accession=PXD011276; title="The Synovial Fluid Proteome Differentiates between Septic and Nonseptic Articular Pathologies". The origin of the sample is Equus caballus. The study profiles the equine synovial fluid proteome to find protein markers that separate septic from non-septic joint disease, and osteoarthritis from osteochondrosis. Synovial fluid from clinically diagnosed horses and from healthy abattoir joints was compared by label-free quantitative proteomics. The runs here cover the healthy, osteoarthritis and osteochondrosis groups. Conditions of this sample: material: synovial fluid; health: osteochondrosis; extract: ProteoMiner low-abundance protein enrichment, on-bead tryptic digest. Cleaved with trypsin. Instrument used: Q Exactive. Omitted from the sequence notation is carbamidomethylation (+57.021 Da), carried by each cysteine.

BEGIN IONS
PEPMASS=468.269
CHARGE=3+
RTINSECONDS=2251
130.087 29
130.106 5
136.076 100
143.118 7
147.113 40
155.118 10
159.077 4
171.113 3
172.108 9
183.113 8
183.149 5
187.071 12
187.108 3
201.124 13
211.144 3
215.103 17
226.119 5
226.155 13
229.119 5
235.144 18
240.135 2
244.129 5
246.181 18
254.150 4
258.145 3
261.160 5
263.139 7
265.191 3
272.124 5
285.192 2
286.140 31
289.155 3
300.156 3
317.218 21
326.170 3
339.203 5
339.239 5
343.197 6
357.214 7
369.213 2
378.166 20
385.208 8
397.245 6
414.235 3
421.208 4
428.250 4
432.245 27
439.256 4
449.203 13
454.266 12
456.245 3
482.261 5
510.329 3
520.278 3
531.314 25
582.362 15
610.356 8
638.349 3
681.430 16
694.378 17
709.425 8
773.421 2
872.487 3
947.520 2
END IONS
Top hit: VKDLAT(-h2o)VYVDAVK [probable]
PTMs: dehydration on T6 | Formula: C65H107N15O19 | Calculated monoisotopic mass: 1401.7868 Da | Explained intensity: 83% | Bonds covered: 9 of 12 | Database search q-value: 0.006
Identified fragments: Imm-Y 136.076 | y1 147.113 | internal-VDA 286.140 | y1-NH3 130.087 | y4 432.245 | y5 531.314 | y3 317.218 | internal-YVD 378.166 | internal-VY-CO 235.144 | y2 246.181 | y6 694.378 | internal-VD 215.103 | a7 681.430 | a6 582.362 | internal-DL-CO 201.124 | internal-YVDA 449.203 | internal-DA 187.071 | internal-T(-h2o)V-CO 155.118 | b6 610.356 | b7 709.425 | internal-VDAV 385.208 | internal-T(-h2o)V 183.113 | internal-KDL 357.214 | internal-VY 263.139 | internal-AV-CO 143.118 | b3 343.197 | internal-DL 229.119 | internal-KD 244.129 | internal-DA-CO 159.077 | internal-KDLA 428.250 | internal-AT(-h2o)V 254.150 | b4-NH3 439.256 | b8 872.487 | internal-DLA 300.156 | y4-H2O 414.235 | b3-NH3 326.170 | b2-NH3 211.144 | internal-VD-CO 187.108 | internal-AV 171.113 | y9 947.520